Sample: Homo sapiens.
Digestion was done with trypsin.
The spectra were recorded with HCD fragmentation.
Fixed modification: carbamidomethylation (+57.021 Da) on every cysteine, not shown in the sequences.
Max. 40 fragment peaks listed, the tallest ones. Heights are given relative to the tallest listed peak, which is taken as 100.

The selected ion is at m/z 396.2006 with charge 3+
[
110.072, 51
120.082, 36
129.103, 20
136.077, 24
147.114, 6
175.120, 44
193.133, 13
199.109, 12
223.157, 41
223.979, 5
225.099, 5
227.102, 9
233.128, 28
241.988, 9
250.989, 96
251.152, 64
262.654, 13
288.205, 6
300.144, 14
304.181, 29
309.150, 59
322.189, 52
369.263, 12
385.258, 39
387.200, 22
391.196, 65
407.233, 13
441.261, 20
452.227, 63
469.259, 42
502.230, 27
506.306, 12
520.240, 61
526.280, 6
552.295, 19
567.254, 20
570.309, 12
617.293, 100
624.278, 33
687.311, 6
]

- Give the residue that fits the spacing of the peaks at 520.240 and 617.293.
  Measured gap 97.053 versus residue mass 97.053: a match to proline (P).

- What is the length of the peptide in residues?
  Residue count: 10.

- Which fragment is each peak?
  617.293 (y5), 391.196 (y3), 251.152 (b2), 520.240 (y4), 309.150 (y5++), 322.189 (b3), 110.072 (immonium H), 175.120 (y1), 469.259 (b4), 223.157 (a2), 120.082 (immonium F), 304.181 (b3-H2O), 502.230 (y4-H2O), 441.261 (a4), 552.295 (b5-H2O), 300.144 (y5-H2O++), 570.309 (b5), 199.109 (internal TP), 227.102 (internal PE)

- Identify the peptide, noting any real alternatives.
  * HIAFTPESQ(+0.98)R | very strong